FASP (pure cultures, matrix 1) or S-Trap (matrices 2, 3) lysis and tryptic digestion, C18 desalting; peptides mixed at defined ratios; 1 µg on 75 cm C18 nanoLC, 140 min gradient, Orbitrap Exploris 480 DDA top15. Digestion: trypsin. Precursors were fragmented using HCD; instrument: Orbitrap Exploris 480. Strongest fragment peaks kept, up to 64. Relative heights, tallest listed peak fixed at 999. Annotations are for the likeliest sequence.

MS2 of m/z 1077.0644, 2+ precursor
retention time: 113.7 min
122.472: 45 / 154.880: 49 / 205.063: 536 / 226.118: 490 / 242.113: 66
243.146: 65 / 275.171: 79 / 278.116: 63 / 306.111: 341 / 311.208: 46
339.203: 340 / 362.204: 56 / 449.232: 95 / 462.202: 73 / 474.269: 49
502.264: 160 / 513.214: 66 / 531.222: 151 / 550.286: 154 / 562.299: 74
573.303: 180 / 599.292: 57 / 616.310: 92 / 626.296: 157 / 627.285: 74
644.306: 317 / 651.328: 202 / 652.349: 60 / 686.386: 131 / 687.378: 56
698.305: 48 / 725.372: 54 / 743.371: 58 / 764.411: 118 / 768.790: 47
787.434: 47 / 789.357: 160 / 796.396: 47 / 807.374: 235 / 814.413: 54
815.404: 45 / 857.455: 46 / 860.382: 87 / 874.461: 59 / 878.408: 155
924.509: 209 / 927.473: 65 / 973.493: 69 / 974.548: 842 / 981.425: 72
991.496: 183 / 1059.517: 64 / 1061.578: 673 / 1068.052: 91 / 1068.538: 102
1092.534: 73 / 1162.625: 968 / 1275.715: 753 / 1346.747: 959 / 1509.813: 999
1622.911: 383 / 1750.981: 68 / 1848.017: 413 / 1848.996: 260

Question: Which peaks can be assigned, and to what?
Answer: {"b2": 205.063, "internal PQ": 226.118, "b3-CH4SO": 242.113, "y3": 275.171, "a3": 278.116, "b3": 306.111, "internal PQL": 339.203, "y4": 362.204, "y5": 449.232, "internal PQLY": 502.264, "b5-H2O": 513.214, "b5": 531.222, "y6": 550.286, "y12-NH3++": 573.303, "a6": 616.310, "b6-H2O": 626.296, "b6-NH3": 627.285, "b6": 644.306, "y7": 651.328, "internal PQLYAL": 686.386, "b7-CH4SO": 743.371, "y8": 764.411, "b7-H2O": 789.357, "b7": 807.374, "b8-CH4SO": 814.413, "b8-H2O": 860.382, "b8": 878.408, "y18++": 924.509, "b9-H2O": 973.493, "y10": 974.548, "b9": 991.496, "y11": 1061.578, "parent-H2O++": 1068.052, "parent-NH3++": 1068.538, "b10": 1092.534, "y12": 1162.625, "y13": 1275.715, "y14": 1346.747, "y15": 1509.813, "y16": 1622.911, "y17": 1750.981, "y18": 1848.017}

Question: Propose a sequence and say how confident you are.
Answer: M[Oxidation]GTPQLYALTSPLLTTSSGAK [99%]

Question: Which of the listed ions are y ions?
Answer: y3, y4, y5, y6, y7, y8, y10, y11, y12, y13, y14, y15, y16, y17 and y18.

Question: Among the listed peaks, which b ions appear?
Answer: b2, b3, b5, b6, b7, b8, b9 and b10.

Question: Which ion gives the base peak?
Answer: m/z 1509.813 = y15; the last 15 residues (YALTSPLLTTSSGAK), charge 1+.